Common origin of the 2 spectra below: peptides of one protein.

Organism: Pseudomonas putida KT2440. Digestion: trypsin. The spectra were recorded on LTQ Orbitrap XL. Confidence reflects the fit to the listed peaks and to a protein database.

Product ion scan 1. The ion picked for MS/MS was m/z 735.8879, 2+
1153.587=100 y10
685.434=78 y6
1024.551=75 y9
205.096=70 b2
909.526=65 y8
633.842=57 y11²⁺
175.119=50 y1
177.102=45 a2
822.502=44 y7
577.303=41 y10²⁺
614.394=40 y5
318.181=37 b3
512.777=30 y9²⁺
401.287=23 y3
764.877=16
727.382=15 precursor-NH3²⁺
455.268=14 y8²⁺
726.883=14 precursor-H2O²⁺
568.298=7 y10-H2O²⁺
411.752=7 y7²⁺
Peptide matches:
#1 GFIEDSHANVLLR	85%
#2 GFLEDSHANVLLR	15%

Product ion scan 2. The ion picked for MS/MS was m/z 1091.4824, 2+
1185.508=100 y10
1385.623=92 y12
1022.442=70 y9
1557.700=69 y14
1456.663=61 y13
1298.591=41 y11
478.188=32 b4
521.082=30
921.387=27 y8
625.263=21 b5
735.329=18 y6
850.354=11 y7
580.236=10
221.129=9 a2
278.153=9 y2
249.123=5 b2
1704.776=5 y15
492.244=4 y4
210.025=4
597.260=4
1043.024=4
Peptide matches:
#1 FTDNFTASLYTADNEDVMK	99%

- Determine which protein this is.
  Outer-membrane porin D (oprQ, Q88R66).

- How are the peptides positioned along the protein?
  GFIEDSHANVLLR (29-41), FTDNFTASLYTADNEDVMK (211-229).

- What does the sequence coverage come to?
  In residues: 32 of 439, or 7%.